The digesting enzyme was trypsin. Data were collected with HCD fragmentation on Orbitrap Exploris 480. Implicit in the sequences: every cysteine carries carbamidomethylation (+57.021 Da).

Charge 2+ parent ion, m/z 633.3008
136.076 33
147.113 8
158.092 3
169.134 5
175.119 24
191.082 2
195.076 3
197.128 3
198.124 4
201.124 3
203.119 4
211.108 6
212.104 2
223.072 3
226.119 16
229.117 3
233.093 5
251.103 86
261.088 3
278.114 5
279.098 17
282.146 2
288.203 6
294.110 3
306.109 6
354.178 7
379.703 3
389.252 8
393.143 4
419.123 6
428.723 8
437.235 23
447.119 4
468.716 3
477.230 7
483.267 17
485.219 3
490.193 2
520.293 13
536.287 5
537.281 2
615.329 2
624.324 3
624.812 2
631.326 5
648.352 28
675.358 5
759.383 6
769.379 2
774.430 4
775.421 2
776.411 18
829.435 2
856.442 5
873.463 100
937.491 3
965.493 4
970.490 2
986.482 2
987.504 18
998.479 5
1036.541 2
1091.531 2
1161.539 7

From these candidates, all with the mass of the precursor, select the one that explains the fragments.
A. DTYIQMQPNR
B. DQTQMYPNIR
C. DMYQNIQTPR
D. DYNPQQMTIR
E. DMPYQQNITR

D, i.e. DYNPQQMTIR.

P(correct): 99%
Peaks accounted for: 136.08 immonium Y, 158.09 y1-NH3, 175.12 y1, 198.12 internal PQ-CO, 212.10 internal NP, 226.12 internal PQ, 251.10 a2, 261.09 b2-H2O, 278.11 internal YN, 279.10 b2, 288.20 y2, 354.18 internal PQQ, 379.70 y6-H2O++, 389.25 y3, 393.14 b3, 428.72 y7-NH3++, 437.24 y7++, 485.22 internal PQQM, 490.19 b4, 520.29 y4, 631.33 y5-NH3, 648.35 y5, 759.38 y6-NH3, 776.41 y6, 856.44 y7-NH3, 873.46 y7, 987.50 y8